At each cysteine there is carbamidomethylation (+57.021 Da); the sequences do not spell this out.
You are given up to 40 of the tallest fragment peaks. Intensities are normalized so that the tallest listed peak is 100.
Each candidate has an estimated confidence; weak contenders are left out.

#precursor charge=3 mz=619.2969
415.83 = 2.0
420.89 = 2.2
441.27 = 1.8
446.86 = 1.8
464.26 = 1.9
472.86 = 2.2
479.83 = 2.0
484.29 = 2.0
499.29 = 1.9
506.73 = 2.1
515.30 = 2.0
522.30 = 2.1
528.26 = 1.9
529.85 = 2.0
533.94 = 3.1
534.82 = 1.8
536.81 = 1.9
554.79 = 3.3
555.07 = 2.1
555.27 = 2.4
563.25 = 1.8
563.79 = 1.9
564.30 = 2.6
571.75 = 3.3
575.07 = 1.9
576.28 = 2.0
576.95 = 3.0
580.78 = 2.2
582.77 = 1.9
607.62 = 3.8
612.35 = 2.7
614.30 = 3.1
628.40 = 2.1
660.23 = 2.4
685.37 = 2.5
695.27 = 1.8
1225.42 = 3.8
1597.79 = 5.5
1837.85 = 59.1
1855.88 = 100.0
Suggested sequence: EEDNNKPGKEDGNKPGK (confidence 0.60)
Labelled peaks: 506.73: b9^2 | 554.79: y11-18^2 | 555.27: y11-17^2 | 563.79: y11^2 | 576.28: y16^3 | 1597.79: y15 | 1855.88: p

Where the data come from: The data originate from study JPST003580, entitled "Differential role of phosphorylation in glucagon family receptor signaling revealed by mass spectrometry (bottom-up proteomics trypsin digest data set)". In terms of species, the sample is from Homo sapiens. Experimental condition: strain: FreeStyle 293-F; material: cells; treatment: vehicle (DMSO); time: 10 min. The proteins had been digested by trypsin.